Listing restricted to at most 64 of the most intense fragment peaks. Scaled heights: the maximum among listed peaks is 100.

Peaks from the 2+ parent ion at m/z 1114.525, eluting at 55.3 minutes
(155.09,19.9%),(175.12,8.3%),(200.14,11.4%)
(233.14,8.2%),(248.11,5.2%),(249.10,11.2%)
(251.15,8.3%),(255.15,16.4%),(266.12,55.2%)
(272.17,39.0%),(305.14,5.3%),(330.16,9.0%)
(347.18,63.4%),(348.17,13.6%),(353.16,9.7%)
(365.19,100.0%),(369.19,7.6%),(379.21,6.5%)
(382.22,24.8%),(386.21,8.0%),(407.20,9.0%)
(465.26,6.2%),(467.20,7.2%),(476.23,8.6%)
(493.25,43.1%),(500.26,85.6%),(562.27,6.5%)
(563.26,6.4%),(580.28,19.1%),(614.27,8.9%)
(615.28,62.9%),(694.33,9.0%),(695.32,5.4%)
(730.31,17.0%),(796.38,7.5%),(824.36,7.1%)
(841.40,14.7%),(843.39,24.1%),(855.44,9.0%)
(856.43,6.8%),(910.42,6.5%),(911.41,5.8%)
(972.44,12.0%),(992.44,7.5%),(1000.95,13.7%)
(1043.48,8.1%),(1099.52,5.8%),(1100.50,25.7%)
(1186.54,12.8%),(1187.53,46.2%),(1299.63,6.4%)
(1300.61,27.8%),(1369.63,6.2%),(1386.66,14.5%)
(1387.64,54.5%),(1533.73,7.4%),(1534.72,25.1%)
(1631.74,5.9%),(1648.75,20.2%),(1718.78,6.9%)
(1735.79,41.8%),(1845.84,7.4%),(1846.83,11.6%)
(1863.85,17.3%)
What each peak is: 175.12 (y1), 272.17 (y2), 386.21 (y3), 500.26 (y4), 615.28 (y5), 730.31 (y6), 843.39 (y7), 972.44 (y8), 1043.48 (y9), 1100.50 (y10), 1187.53 (y11), 1300.61 (y12), 1387.64 (y13), 1534.72 (y14), 1648.75 (y15), 1735.79 (y16), 1863.85 (y17), 1000.95 (y18 2+), 365.19 (b3), 493.25 (b4), 580.28 (b5), 694.33 (b6), 841.40 (b7), 255.15 (y2-NH3), 369.19 (y3-NH3), 1369.63 (y13-H2O), 1631.74 (y15-NH3), 1845.84 (y17-H2O), 1846.83 (y17-NH3), 992.44 (y18-NH3 2+), 347.18 (b3-H2O), 348.17 (b3-NH3), 476.23 (b4-NH3), 562.27 (b5-H2O), 563.26 (b5-NH3), 824.36 (b7-NH3), 910.42 (b8-H2O), 911.41 (b8-NH3), 200.14 (a2), 465.26 (a4), 251.15 (int LH), 266.12 (int HQ), 353.16 (int HQS), 379.21 (int LHQ), 467.20 (int HQSN)
Top hit: NLHQSNFSLSGAQ[Deamidated]IDDNNPR
Confidence in the match: high
PTMs: deamidation on Q13
Formula: C92H142N30O35
Share of listed intensity explained: 85%
Taxon: Homo sapiens
Observed mass: 2227.035 Da
Order not fixed by the main ion series: N1-L2

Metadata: Sample source (organism): Homo sapiens. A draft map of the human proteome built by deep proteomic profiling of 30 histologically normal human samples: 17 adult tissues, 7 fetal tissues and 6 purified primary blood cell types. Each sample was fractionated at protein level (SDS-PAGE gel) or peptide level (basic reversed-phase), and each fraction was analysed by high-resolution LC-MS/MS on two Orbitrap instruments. Experimental condition: clinical group: histologically normal; time: fetal; material: brain; extract: basic reversed-phase peptide fractionation; method: basic reversed-phase fractionation, LTQ Orbitrap Elite; fraction: 13. Protease: trypsin. Ion dissociation was performed by HCD.